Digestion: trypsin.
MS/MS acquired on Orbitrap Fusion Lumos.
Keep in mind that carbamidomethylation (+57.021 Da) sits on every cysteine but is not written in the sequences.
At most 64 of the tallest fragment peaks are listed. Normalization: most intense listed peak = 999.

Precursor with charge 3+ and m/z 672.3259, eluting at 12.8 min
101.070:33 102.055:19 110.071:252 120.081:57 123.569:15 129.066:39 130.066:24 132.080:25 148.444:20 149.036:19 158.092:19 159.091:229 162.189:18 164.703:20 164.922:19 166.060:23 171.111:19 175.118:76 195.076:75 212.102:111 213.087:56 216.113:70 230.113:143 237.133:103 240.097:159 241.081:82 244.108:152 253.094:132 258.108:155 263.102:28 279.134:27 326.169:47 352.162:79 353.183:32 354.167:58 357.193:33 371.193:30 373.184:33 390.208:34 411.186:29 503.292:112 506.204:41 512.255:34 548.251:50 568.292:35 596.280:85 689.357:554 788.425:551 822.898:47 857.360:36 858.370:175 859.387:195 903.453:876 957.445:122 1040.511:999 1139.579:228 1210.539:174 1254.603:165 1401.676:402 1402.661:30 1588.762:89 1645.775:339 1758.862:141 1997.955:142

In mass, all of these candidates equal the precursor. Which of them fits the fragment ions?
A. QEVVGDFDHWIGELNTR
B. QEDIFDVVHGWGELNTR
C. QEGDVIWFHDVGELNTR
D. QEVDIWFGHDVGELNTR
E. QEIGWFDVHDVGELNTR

E, that is, QEIGWFDVHDVGELNTR.

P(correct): 99%
Fragment ions: 101.070 a1 | 102.055 imm E | 110.071 imm H | 120.081 imm F | 158.092 y1-NH3 | 159.091 imm W | 171.111 int IG | 175.118 y1 | 216.113 int GW-CO | 230.113 a2 | 237.133 int VH | 240.097 b2-H2O | 241.081 b2-NH3 | 244.108 int GW | 253.094 int HD | 258.108 b2 | 263.102 int FD | 352.162 int DVH | 353.183 b3-H2O | 354.167 b3-NH3 | 357.193 int IGW | 371.193 b3 | 373.184 y3-NH3 | 390.208 y3 | 411.186 b4-NH3 | 503.292 y4 | 506.204 int GWFD | 548.251 b9-NH3^2+ | 596.280 b5-H2O | 689.357 y6 | 788.425 y7 | 822.898 y14^2+ | 858.370 b7-H2O | 903.453 y8 | 957.445 b8-H2O | 1040.511 y9 | 1139.579 y10 | 1254.603 y11 | 1401.676 y12